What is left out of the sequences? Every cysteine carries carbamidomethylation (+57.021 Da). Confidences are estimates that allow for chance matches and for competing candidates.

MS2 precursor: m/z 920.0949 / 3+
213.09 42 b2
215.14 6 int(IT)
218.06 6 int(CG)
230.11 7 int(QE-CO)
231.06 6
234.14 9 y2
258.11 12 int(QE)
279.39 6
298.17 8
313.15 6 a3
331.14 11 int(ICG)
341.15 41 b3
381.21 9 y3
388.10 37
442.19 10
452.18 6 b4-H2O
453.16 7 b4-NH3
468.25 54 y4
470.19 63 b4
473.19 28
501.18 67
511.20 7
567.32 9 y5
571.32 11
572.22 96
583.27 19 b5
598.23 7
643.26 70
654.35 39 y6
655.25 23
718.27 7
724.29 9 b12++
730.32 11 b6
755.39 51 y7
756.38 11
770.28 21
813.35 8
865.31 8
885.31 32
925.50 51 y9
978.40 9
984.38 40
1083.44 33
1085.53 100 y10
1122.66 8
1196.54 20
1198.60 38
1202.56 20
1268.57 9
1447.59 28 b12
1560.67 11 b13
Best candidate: [Delta:H(2)C(2)]-ADQELM[Oxidation]TYSHDNIICGITSVSFSK [85%]
Monoisotopic mass: 2757.2626 Da; Error: +0.1 ppm; Explained intensity: 49%; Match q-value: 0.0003; Organism: Mus musculus; Observed mass: 2757.263 Da

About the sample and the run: Species of origin: Mus musculus. Conditions of this sample: material: whole brain lysate immunoprecipitate; treatment: anti-Gαo IP, GDP; dose: 100 µM nucleotide; extract: gel plug in-gel tryptic digest. Proteolysis was carried out with trypsin. Spectrometer: Q Exactive Plus.